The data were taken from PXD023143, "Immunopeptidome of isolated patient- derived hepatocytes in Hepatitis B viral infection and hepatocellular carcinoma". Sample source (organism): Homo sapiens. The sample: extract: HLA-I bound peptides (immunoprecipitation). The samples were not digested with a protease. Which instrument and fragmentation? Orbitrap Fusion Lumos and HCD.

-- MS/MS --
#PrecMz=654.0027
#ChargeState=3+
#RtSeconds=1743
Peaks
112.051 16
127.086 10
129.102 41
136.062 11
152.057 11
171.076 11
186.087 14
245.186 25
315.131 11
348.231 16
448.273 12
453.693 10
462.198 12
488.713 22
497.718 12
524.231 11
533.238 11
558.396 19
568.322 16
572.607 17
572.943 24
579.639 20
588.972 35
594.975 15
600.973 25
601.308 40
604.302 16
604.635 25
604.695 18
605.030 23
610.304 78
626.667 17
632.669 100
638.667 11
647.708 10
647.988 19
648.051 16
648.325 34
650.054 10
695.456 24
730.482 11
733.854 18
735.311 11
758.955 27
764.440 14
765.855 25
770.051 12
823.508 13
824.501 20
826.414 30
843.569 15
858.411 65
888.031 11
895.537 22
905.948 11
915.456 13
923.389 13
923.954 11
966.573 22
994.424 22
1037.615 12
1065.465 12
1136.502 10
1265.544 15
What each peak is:
245.186,y_2
558.396,y_5
695.456,y_6
348.231,y_6²⁺
824.501,y_7
895.537,y_8
448.273,y_8²⁺
966.573,y_9
1037.615,y_10
735.311,b_7
923.389,b_9
462.198,b_9²⁺
994.424,b_10
497.718,b_10²⁺
1065.465,b_11
533.238,b_11²⁺
1136.502,b_12
1265.544,b_13
765.855,b_15²⁺
858.411,b_17²⁺
488.713,b_10-H2O²⁺
524.231,b_11-H2O²⁺
905.948,b_18-H2O²⁺
632.669,p-CH4SO³⁺
648.325,p-NH3³⁺
Ranking:
* GSAM(+15.99)RSESTAAAEHKGKII | almost certain
Modifications: oxidation on M4; Elemental formula: C80H138N26O29S; Error: +1.0 ppm; Bonds covered: 9 of 18; Protein: Phosphoenolpyruvate carboxykinase [GTP], mitochondrial (PCK2, Q16822); Protein's organism: Homo sapiens; Stretches of unproven order: G1-E7, S8-T9, G16-K17